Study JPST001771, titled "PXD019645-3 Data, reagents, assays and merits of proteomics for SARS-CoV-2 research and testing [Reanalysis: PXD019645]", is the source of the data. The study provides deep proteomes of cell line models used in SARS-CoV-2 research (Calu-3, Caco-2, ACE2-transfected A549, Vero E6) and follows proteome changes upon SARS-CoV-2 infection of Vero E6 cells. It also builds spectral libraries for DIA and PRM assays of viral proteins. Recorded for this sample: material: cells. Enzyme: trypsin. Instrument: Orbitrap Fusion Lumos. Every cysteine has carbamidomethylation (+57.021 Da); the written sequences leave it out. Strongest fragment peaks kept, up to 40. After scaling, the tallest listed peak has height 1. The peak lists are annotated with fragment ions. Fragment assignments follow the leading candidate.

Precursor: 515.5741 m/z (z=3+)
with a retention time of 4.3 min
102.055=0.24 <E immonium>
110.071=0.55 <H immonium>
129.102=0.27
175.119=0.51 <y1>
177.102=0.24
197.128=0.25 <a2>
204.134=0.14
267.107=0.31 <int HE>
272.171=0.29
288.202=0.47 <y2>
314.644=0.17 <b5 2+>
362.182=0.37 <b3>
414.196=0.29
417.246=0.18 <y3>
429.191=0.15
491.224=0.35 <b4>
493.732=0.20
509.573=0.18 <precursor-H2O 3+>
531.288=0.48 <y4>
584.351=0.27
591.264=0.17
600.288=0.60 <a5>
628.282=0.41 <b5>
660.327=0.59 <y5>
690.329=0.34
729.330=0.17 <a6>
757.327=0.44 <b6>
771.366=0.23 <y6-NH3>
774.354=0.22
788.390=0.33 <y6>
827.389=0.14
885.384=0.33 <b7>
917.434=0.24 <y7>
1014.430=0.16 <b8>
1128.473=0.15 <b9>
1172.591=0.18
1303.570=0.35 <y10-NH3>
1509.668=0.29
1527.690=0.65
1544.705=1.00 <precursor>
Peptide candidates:
1. (pyro)-QIHEHEQENELR [high, 99%]
Precursor error: -0.7 ppm
Share of listed intensity explained: 70%
Bond coverage: 9 of 11
Neutral mass: 1543.700 Da